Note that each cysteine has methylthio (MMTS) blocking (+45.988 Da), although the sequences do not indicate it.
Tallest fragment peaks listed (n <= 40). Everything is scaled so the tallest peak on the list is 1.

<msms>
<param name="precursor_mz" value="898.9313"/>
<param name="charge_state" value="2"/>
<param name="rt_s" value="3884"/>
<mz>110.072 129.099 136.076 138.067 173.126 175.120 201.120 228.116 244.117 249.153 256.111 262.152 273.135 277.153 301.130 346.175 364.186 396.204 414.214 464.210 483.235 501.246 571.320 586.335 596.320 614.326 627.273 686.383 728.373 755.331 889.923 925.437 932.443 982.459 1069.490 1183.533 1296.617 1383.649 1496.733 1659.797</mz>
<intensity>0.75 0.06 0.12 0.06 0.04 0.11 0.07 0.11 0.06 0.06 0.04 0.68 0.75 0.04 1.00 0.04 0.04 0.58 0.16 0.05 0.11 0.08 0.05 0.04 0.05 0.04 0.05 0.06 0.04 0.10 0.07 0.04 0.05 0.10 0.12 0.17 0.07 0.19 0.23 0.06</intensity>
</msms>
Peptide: HYLSLNSGGLGAYSDSR (prob. 99%)
Modifications: none; Formula: C77H117N23O27; Calculated mass: 1795.8489 Da; Protein match: Aminotransferase class I/classII large domain-containing protein (KY290_000238, A0ABQ7WIR2); Protein positions: 91-107; Taxon: Solanum tuberosum; Order not shown by the fragments: G9-L10, G11-A12, S14-D15
What each peak is: 301.130 b2, 110.072 immonium H, 273.135 a2, 262.152 y2, 396.204 b3-18, 1496.733 y15, 1383.649 y14, 1183.533 y12, 414.214 b3, 136.076 immonium Y, 1069.490 y11, 483.235 b4-18, 175.120 y1, 982.459 y10, 755.331 y7, 501.246 b4, 889.923 precursor-18(2+), 1296.617 y13, 1659.797 y16, 596.320 b5-18, 627.273 y5, 464.210 y4, 925.437 y9, 728.373 b6, 277.153 YL internal, 614.326 b5, 586.335 a5, 364.186 YLS internal, 346.175 YLS-18 internal

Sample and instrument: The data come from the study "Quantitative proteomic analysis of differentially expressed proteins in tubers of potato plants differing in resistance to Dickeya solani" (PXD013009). Sample from Solanum tuberosum. Lyophilized tuber tissue solubilized in ammonium bicarbonate/SDS, acetone precipitated, Lys-C and trypsin digested; nanoACQUITY BEH C18 nano-LC (5-35% acetonitrile, 180 min) coupled to Q Exactive, data-dependent MS/MS. Experimental condition: material: tuber tissue. Digestion protease: trypsin. Data were collected on Q Exactive.